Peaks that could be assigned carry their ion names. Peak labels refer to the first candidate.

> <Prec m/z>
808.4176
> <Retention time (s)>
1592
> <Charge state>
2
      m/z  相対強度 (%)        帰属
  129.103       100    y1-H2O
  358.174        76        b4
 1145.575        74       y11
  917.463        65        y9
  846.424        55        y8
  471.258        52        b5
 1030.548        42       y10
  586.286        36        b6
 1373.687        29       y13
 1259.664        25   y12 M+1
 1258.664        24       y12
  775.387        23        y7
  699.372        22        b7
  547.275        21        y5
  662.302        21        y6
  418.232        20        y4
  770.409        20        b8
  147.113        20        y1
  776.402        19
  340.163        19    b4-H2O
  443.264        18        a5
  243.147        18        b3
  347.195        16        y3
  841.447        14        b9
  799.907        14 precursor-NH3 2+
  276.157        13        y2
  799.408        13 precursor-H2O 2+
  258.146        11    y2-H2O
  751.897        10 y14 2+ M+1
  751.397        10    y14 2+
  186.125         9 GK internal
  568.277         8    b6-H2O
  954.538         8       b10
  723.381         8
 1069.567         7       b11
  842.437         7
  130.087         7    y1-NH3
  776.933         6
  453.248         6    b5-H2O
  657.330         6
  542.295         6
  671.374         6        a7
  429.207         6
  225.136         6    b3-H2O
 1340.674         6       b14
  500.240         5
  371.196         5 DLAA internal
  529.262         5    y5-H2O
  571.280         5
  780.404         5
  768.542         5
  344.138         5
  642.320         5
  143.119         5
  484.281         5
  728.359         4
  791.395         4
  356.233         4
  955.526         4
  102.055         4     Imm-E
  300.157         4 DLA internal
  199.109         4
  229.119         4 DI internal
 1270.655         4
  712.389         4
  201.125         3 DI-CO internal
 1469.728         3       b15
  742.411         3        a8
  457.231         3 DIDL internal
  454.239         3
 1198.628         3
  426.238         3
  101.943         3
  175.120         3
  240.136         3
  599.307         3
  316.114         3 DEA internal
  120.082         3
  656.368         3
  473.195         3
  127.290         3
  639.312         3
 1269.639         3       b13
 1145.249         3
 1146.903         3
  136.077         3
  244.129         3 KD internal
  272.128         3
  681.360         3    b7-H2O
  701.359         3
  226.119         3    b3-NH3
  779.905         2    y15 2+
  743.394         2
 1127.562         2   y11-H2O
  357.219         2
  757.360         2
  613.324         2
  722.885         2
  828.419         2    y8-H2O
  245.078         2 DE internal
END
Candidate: GGKDIDLAALDEAAEK
Confidence: 0.99
Chemical formula: C68H114N18O27
Monoisotopic mass: 1614.8101 Da
Precursor error: +6.5 ppm
Explained intensity: 84%
Bond coverage: 15 of 15
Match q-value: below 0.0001
Order taken from the database: none

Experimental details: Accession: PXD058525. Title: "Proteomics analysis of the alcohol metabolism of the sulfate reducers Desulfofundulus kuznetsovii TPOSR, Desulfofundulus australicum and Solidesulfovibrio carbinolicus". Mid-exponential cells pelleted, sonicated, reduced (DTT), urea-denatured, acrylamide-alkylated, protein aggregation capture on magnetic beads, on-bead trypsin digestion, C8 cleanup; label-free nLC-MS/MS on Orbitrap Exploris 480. The sample: material: cells; genotype: wild type; treatment: electron donor: methanol; dose: 20 mM; medium: sulfate basal medium with cobalt and vitamin B12; time: mid-exponential phase. Protease for the digest: trypsin. These are HCD spectra acquired on Orbitrap Exploris 480.